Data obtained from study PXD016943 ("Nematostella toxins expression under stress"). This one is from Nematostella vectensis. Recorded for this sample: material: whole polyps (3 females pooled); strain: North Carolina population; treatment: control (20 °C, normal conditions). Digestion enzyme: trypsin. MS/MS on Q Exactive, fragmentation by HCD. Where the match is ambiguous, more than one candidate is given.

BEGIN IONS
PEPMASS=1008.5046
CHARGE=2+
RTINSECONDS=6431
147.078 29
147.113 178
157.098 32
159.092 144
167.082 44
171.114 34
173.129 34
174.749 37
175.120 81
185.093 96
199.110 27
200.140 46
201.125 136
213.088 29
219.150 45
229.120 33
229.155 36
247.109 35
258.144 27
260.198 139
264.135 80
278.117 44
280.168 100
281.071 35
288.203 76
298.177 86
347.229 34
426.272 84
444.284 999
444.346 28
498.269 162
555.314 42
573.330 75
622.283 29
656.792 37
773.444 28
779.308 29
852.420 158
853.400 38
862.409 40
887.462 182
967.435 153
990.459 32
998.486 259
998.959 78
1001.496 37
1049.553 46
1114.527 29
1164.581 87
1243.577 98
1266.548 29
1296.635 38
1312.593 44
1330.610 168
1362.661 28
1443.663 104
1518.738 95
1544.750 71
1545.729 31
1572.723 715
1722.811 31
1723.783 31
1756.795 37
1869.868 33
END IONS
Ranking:
1. (ac)-AEVRPAADDFESLEPSIK [99%]
Modified residues: acetylation on the N-terminus | Precursor mass error: +4.9 ppm | Intensity explained: 73% | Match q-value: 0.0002 | Taxon: Nematostella vectensis | Observed mass: 2014.995 Da | Order not fixed by the main ion series: A1-E2, V3-R4, P5-D8
Assigned peaks: 147.113 = y(1); 157.098 = int(PS-CO); 167.082 = int(PS-H2O); 173.129 = int(SL-CO); 185.093 = int(PS); 201.125 = int(SL); 229.120 = int(EV); 260.198 = y(2); 280.168 = int(PSI-H2O); 298.177 = int(PSI); 347.229 = y(3); 426.272 = y(4)-H2O; 444.284 = y(4); 498.269 = b(4); 555.314 = y(5)-H2O; 573.330 = y(5); 622.283 = b(11)(2+); 656.792 = b(12)-H2O(2+); 773.444 = y(7); 852.420 = b(8); 887.462 = y(16)(2+); 967.435 = b(9); 1049.553 = y(9); 1114.527 = b(10); 1164.581 = y(10); 1243.577 = b(11); 1312.593 = b(12)-H2O; 1330.610 = b(12); 1443.663 = b(13); 1518.738 = y(14); 1572.723 = b(14); 1756.795 = b(16); 1869.868 = b(17)